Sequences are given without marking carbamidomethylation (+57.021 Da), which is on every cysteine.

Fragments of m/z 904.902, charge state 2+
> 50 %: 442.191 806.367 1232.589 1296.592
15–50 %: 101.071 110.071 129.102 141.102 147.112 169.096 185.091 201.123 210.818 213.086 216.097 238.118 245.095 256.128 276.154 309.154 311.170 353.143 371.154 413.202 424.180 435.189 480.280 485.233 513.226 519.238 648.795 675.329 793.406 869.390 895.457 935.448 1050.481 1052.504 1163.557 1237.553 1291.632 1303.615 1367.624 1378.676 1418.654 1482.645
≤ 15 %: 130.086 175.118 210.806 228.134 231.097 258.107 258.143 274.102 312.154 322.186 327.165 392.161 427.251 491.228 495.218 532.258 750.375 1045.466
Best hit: APSADAPM[Oxidation]FVMGVNEEK - medium; alternatively APSADAP[Oxidation]MFVMGVNEEK - very low
Precursor neutral mass: 1807.789 Da
Assigned peaks, assuming the first: 147.112: y1, 276.154: y2, 519.238: y4, 675.329: y6, 806.367: y7, 1052.504: y9, 1296.592: y11, 648.795: y11^2+, 1367.624: y12, 1482.645: y13, 869.390: y16^2+, 169.096: b2, 256.128: b3, 327.165: b4, 442.191: b5, 513.226: b6, 129.102: y1-H2O, 130.086: y1-NH3, 258.143: y2-H2O, 1232.589: y11-CH4SO, 1418.654: y13-CH4SO, 238.118: b3-H2O, 309.154: b4-H2O, 424.180: b5-H2O, 495.218: b6-H2O, 141.102: a2, 228.134: a3, 485.233: a6, 185.091: int PS, 245.095: int PM[Oxidation], 258.107: int ADA, 274.102: int SAD, 371.154: int PSAD, 392.161: int PM[Oxidation]F, 491.228: int PM[Oxidation]FV

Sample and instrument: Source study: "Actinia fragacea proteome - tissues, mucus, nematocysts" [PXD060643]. The sample was taken from Actinia fragacea. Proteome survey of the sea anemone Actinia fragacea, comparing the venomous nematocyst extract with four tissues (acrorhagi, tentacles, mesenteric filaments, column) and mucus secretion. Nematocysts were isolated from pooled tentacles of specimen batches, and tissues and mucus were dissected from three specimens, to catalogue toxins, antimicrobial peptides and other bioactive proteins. The sample: extract: SDT buffer protein extract, trypsin digest. The sample was digested using trypsin. Tandem mass spectra were obtained on Q Exactive HF by means of HCD fragmentation.